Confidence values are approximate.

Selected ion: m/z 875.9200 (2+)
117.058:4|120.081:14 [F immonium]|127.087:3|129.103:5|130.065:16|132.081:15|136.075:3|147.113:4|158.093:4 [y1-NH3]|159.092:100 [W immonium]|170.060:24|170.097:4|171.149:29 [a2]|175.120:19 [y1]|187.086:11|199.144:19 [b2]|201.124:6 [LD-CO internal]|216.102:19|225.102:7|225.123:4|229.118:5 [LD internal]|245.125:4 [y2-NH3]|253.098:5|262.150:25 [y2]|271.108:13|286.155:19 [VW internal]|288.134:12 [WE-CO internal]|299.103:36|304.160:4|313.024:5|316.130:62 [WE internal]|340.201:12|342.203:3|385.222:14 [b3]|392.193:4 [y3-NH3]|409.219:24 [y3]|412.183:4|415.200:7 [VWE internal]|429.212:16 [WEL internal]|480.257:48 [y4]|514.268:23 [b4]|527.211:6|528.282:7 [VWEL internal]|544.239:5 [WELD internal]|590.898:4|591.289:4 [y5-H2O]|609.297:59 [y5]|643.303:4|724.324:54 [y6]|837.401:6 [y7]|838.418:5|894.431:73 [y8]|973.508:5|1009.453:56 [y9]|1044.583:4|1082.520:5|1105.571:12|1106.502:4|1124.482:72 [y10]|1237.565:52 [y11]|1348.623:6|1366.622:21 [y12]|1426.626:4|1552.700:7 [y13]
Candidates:
- VVWELDDGLDEAFSR: confident
Elemental formula: C78H115N19O27
Matched intensity: 77%
Bond coverage: 13 of 14
Species: Homo sapiens

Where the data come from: The sample comes from Homo sapiens. Precursor fragmentation: HCD.